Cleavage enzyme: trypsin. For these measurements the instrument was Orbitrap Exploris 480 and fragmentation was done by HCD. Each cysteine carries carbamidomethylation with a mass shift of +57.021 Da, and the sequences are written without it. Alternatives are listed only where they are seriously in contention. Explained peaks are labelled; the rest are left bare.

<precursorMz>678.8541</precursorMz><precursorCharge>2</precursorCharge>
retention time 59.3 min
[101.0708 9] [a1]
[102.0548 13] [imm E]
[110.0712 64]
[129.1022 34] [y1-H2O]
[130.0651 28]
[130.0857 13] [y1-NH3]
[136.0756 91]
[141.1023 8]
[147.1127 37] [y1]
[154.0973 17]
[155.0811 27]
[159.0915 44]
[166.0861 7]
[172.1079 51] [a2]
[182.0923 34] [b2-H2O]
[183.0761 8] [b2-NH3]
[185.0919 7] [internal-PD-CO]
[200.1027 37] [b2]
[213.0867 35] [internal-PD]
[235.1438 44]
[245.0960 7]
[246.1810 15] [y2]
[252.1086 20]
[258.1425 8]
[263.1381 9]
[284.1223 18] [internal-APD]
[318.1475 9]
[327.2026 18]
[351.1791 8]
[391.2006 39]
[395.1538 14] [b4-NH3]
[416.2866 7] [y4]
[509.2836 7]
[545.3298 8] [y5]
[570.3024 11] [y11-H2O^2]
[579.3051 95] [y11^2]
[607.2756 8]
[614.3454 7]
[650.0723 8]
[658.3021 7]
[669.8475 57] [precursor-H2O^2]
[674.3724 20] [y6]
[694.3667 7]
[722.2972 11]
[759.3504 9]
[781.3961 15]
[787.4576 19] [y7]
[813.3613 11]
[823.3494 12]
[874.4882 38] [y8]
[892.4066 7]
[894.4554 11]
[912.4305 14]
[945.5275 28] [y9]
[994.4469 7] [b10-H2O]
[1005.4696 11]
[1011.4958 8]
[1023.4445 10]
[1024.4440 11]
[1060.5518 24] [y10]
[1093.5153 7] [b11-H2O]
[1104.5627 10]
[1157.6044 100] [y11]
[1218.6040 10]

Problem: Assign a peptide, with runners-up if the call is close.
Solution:
- QAPDASLEEAVVK	99%
Further peaks fit a co-eluting peptide: YVETHYTEWTDTDPM(ox)K, charge 3, m/z 677.96; its peaks: b2 263.1381, y3 391.2006, y5 607.2756, y6 722.2972, y7 823.3494, b8 1023.4445